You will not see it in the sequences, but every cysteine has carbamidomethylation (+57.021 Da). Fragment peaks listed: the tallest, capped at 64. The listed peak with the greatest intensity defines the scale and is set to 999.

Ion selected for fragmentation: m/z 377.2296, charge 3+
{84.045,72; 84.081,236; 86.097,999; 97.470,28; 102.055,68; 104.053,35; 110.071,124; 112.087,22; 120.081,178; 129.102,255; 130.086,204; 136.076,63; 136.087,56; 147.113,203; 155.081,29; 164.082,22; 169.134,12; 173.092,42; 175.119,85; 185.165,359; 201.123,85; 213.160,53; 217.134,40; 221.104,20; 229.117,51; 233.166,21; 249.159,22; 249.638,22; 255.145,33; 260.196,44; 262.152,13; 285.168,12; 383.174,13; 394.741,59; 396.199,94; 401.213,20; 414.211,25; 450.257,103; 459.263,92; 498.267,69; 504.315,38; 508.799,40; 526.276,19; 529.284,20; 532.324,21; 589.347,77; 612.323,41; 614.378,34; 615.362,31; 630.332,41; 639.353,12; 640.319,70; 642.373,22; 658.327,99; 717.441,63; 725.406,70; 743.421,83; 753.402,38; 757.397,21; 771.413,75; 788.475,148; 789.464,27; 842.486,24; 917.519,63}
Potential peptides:
1. LVEAGRPFIK [99%]
PTMs: none | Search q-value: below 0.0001 | Source protein: Short/branched chain specific acyl-CoA dehydrogenase, mitochondrial (Acadsb, Q9DBL1) | Protein positions: 356-365 | Taxon: Mus musculus | Observed mass: 1128.667 Da
Fragment ions:
{84.045,72 [immonium E-H2O]; 84.081,236 [immonium K-NH3]; 86.097,999 [immonium L/I]; 97.470,28 [?]; 102.055,68 [immonium E]; 104.053,35 [?]; 110.071,124 [?]; 112.087,22 [immonium R-NH3]; 120.081,178 [immonium F]; 129.102,255 [y1-H2O]; 130.086,204 [y1-NH3]; 136.076,63 [?]; 136.087,56 [?]; 147.113,203 [y1]; 155.081,29 [?]; 164.082,22 [?]; 169.134,12 [?]; 173.092,42 [?]; 175.119,85 [?]; 185.165,359 [a2]; 201.123,85 [VE-CO internal]; 213.160,53 [b2]; 217.134,40 [?]; 221.104,20 [?]; 229.117,51 [VE internal]; 233.166,21 [?]; 249.159,22 [?]; 249.638,22 [?]; 255.145,33 [?]; 260.196,44 [y2]; 262.152,13 [?]; 285.168,12 [AGR internal]; 383.174,13 [?]; 394.741,59 [y7^2]; 396.199,94 [?]; 401.213,20 [?]; 414.211,25 [EAGR internal]; 450.257,103 [y8-H2O^2]; 459.263,92 [y8^2]; 498.267,69 [?]; 504.315,38 [y4]; 508.799,40 [y9^2]; 526.276,19 [?]; 529.284,20 [?]; 532.324,21 [?]; 589.347,77 [?]; 612.323,41 [?]; 614.378,34 [?]; 615.362,31 [?]; 630.332,41 [?]; 639.353,12 [?]; 640.319,70 [?]; 642.373,22 [?]; 658.327,99 [?]; 717.441,63 [y6]; 725.406,70 [?]; 743.421,83 [?]; 753.402,38 [?]; 757.397,21 [?]; 771.413,75 [?]; 788.475,148 [y7]; 789.464,27 [?]; 842.486,24 [?]; 917.519,63 [y8]}

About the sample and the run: The sample under study is from Mus musculus. Sample details: genotype: wild type. Proteins were digested with trypsin. Data were collected with HCD fragmentation on Q Exactive Plus.